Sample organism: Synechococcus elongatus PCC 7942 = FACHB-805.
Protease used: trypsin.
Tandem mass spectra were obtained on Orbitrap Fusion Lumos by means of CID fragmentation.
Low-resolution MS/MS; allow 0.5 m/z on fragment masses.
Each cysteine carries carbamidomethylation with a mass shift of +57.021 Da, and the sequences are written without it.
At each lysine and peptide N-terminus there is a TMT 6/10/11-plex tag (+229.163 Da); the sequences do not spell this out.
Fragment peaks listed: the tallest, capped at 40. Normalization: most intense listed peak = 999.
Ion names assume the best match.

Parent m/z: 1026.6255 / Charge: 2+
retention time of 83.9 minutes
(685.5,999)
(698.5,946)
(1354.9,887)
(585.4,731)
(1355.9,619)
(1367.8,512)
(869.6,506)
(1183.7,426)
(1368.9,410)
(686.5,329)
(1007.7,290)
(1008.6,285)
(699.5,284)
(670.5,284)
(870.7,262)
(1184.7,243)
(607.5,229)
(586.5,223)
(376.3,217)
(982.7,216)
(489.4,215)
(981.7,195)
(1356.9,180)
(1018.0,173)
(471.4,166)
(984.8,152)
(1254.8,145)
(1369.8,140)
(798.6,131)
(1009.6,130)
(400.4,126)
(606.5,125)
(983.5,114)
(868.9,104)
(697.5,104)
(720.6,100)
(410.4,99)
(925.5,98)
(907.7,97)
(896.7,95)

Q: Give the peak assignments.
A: 685.5 = y4, 698.5 = b5, 1354.9 = y11, 585.4 = b4, 1355.9 = y11 isotope, 1367.8 = b12, 869.6 = y6, 1183.7 = b10, 1368.9 = b12 isotope, 686.5 = y4 isotope, 699.5 = b5 isotope, 670.5 = a5, 870.7 = y6 isotope, 1184.7 = b10 isotope, 586.5 = b4 isotope, 376.3 = y1, 489.4 = y2, 1018.0 = prec-H2O++, 471.4 = b3 or y2-H2O, 984.8 = y7, 1254.8 = b11, 798.6 = y5, 400.4 = b2, 896.7 = b7

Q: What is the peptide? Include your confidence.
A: GLANLPTTADALPVLK
Certainty: very strong, 99%
Other possibilities: -

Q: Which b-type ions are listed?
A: b2, b4, b5, b7, b10, b11 and b12.

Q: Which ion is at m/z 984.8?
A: You are looking at y7 at m/z 984.8, which corresponds to the last 7 residues (DALPVLK), charge 1+.

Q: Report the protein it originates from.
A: Glutamate-ammonia ligase, glutamine synthetase type III (Synpcc7942_0169, Q31RW8), residues 555 to 570; it is shared, with other genes numbering 1.

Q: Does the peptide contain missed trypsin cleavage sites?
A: No, none.